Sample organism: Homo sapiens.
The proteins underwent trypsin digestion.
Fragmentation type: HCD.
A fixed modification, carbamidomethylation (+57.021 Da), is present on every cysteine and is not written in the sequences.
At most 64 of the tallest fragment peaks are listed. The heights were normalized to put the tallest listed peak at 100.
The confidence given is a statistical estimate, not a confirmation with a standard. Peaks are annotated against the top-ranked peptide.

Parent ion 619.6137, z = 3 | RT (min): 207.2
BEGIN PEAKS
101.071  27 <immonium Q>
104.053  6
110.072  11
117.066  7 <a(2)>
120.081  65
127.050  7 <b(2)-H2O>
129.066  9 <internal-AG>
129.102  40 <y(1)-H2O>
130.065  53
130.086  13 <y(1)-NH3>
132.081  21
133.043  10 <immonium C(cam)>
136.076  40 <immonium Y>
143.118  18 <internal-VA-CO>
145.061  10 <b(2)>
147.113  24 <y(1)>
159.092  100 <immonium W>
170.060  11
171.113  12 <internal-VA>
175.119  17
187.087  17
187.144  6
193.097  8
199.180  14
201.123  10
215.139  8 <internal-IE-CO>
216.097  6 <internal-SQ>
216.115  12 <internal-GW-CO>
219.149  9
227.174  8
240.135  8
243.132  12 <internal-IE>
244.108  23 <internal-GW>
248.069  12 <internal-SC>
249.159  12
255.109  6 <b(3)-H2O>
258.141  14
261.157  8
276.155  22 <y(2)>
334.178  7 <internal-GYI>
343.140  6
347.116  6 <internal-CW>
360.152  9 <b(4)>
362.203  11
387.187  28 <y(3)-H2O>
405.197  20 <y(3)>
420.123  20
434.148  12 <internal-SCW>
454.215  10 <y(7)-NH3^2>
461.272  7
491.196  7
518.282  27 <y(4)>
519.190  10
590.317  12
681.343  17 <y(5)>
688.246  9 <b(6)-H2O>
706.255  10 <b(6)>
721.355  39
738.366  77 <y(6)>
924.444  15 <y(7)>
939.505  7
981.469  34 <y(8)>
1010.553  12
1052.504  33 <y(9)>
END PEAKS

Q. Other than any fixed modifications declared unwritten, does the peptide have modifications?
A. No modification to report.

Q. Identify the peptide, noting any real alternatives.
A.
#1 GSQSCWVAGWGYIEEK	0.99

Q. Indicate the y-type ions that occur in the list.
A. y1, y2, y3, y4, y5, y6, y7, y8 and y9.

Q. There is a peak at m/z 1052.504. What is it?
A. The peak at m/z 1052.504 is assigned to y(9), which represents the last 9 residues (AGWGYIEEK), charge 1+.

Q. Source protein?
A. Acrosin (ACR, P10323), residues 173 to 188.

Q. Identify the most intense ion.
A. That peak, m/z 159.092, is immonium W: the immonium ion of tryptophan.